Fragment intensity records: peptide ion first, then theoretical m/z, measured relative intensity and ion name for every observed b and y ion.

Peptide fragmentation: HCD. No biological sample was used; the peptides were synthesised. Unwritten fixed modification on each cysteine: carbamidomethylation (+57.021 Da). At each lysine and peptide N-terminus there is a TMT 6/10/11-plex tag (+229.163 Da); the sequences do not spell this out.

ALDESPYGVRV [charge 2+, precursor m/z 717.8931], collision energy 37
274.1874,8 "y2"
301.2073,57 "b1"
373.2558,3 "y3"
389.2163,5 "y7 2+"
414.2914,23 "b2"
430.2773,5 "y4"
529.3184,100 "b3"
593.3406,3 "y5"
658.3609,42 "b4"
659.3536,38 "b10 2+"
690.3933,19 "y6"
745.3929,71 "b5"
777.4254,45 "y7"
842.4457,4 "b6"
906.4680,73 "y8"
1005.5090,19 "b7"
1021.4949,22 "y9"
1062.5305,30 "b8"
1134.5790,24 "y10"
1161.5989,9 "b9"

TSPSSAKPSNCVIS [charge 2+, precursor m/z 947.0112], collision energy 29
331.2179,18 "b1"
418.2499,26 "b2"
559.3345,31 "b7 2+"
602.3347,3 "b4"
607.8609,2 "b8 2+"
651.3769,5 "b9 2+"
689.3668,4 "b5"
708.3984,12 "b10 2+"
738.3899,2 "y12 2+"
760.4039,5 "b6"
776.3607,12 "y7"
781.9059,2 "y13 2+"
788.4137,44 "b11 2+"
837.9479,87 "b12 2+"
894.4899,100 "b13 2+"
1117.6617,13 "b7"
1133.6187,3 "y8"
1204.6558,2 "y9"
1291.6877,1 "y10"
1475.7726,5 "y12"
1562.8046,2 "y13"

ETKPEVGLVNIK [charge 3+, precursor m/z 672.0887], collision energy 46
359.2128,55 "b1"
376.2757,100 "y1"
409.2628,34 "b3 2+"
457.7892,5 "b4 2+"
460.2605,27 "b2"
489.3598,37 "y2"
522.3105,88 "b5 2+"
571.8447,26 "b6 2+"
600.3555,93 "b7 2+"
603.4027,55 "y3"
656.8975,29 "b8 2+"
702.4711,23 "y4"
706.4317,8 "b9 2+"
763.4531,7 "b10 2+"
815.5552,5 "y5"
817.5184,20 "b3"
872.5767,19 "y6"
971.6451,7 "y7"
1043.6138,16 "b5"
1100.6876,3 "y8"
1142.6821,3 "b6"
1197.7405,13 "y9"
1199.7036,11 "b7"
1312.7877,4 "b8"

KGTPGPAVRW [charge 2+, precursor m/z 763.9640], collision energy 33
205.0972,11 "y1"
361.1983,9 "y2"
450.2894,15 "b5 2+"
460.2667,4 "y3"
534.3343,46 "b7 2+"
583.8685,38 "b8 2+"
587.4281,45 "b1"
628.3566,10 "y5"
644.4496,14 "b2"
661.9191,100 "b9 2+"
745.4973,44 "b3"
782.4308,56 "y7"
883.4785,9 "y8"
899.5715,11 "b5"
940.4999,36 "y9"
1067.6614,6 "b7"
1166.7297,10 "b8"

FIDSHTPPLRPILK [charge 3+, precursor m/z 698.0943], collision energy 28
245.1835,1 "y2 2+"
350.2520,2 "y4 2+"
376.2757,16 "y1"
377.2386,10 "b1"
415.2239,4 "b5 2+"
465.7478,5 "b6 2+"
489.3598,9 "y2"
490.3227,6 "b2"
581.8973,34 "y8 2+"
605.3496,58 "b3"
619.3425,3 "b9 2+"
632.4211,8 "y9 2+"
697.3931,63 "b10 2+"
699.4966,22 "y4"
700.9506,7 "y10 2+"
744.4666,100 "y11 2+"
801.9801,9 "y12 2+"
829.4406,5 "b5"
858.5221,16 "y13 2+"
930.4882,13 "b6"
1162.7874,5 "y8"

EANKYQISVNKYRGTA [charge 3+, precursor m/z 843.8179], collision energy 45
359.2128,100 "b1"
404.2252,10 "y4"
430.2499,38 "b2"
451.2790,29 "b4 2+"
532.8107,20 "b5 2+"
544.2928,38 "b3"
567.2885,11 "y5"
596.8400,36 "b6 2+"
653.3820,6 "b7 2+"
696.8980,9 "b8 2+"
746.4322,13 "b9 2+"
803.4537,6 "b10 2+"
901.5507,7 "b4"
924.5464,12 "y6"
1038.5894,15 "y7"
1064.6140,9 "b5"
1137.6577,7 "y8"
1192.6726,8 "b6"
1224.6898,21 "y9"
1337.7739,8 "y10"
1465.8324,8 "y11"

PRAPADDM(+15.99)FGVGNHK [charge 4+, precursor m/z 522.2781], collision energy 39
242.1657,12 "b2 2+"
257.1710,73 "y2 2+"
277.6842,3 "b3 2+"
314.1924,13 "y3 2+"
342.7032,20 "y4 2+"
361.7292,5 "b5 2+"
376.2757,100 "y1"
392.2374,5 "y5 2+"
419.2426,60 "b6 2+"
420.7481,8 "y6 2+"
476.7561,100 "b7 2+"
483.3241,2 "b2"
494.2823,9 "y7 2+"
513.3347,38 "y2"
535.2627,2 "y13 3+"
550.2738,58 "b8 2+"
567.8000,3 "y8 2+"
623.8080,11 "b9 2+"
625.3135,3 "y9 2+"
627.3776,8 "y3"
652.3188,33 "b10 2+"
684.3990,27 "y4"
701.8530,6 "b11 2+"
730.3637,7 "b12 2+"
783.4675,3 "y5"
787.3851,3 "b13 2+"
837.4780,2 "b6"
840.4889,3 "y6"
952.5049,6 "b7"
1099.5404,3 "b8"